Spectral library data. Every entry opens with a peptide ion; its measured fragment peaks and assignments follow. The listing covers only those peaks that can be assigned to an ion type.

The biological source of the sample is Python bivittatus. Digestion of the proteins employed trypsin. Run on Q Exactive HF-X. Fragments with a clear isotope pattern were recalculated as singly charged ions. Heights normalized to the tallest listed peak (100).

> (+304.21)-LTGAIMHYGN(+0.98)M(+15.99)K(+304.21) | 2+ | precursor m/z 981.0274
- 305.21: 29.12 (cleaved tag)
- 390.30: 18.85 (a1+)
- 418.30: 60.08 (b1+)
- 451.32: 30.80 (y1+)
- 519.35: 27.09 (b2+)
- 534.36: 100.00 (y2-CH4SO+)
- 576.37: 16.09 (b3+)
- 598.36: 60.46 (y2+)
- 619.41: 12.70 (a4+)
- 647.41: 61.16 (b4+)
- 649.38: 15.05 (y3-CH4SO+)
- 706.41: 35.62 (y4-CH4SO+)
- 713.38: 10.66 (y3+)
- 732.49: 29.28 (a5+)
- 760.49: 66.90 (b5+)
- 770.40: 23.90 (y4+)
- 1137.57: 28.52 (y7-CH4SO+)
- 1163.66: 8.53 (a8+)
- 1191.65: 11.89 (b8+)
- 1201.56: 10.08 (y7+)
- 1248.67: 7.70 (b9+)
- 1335.71: 9.47 (a10+)
- 1363.70: 34.02 (b10+)
- 1479.76: 16.20 (y11-CH4SO+)
Estimated confidence: 99%

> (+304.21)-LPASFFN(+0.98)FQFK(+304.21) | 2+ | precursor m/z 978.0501
- 120.08: 6.44 (imm. F)
- 169.10: 2.75 (int. PA)
- 235.11: 1.82 (int. SF)
- 238.12: 1.88 (int. PAS-H2O)
- 256.13: 2.80 (int. PAS)
- 305.21: 31.18 (cleaved tag)
- 390.30: 41.97 (a1+)
- 403.20: 2.87 (int. PASF)
- 418.30: 100.00 (b1+)
- 451.32: 29.71 (y1+)
- 515.35: 1.59 (b2+)
- 550.27: 2.15 (int. PASFF)
- 558.39: 2.92 (a3+)
- 586.39: 8.84 (b3+)
- 598.39: 21.73 (y2+)
- 665.29: 6.67 (int. PASFFN(+0.98))
- 673.42: 6.55 (b4+)
- 709.42: 4.40 (y3-NH3+)
- 726.45: 14.67 (y3+)
- 792.50: 2.56 (a5+)
- 802.48: 2.18 (b5-H2O+)
- 820.49: 7.22 (b5+)
- 873.52: 49.76 (y4+)
- 967.56: 3.28 (b6+)
- 971.52: 3.18 (y5-NH3+)
- 988.54: 11.38 (y5+)
- 1082.59: 17.76 (b7+)
- 1135.61: 10.08 (y6+)
- 1229.65: 3.74 (b8+)
- 1282.68: 5.47 (y7+)
- 1369.72: 1.64 (y8+)
- 1504.78: 2.39 (b10+)
Estimated confidence: 99%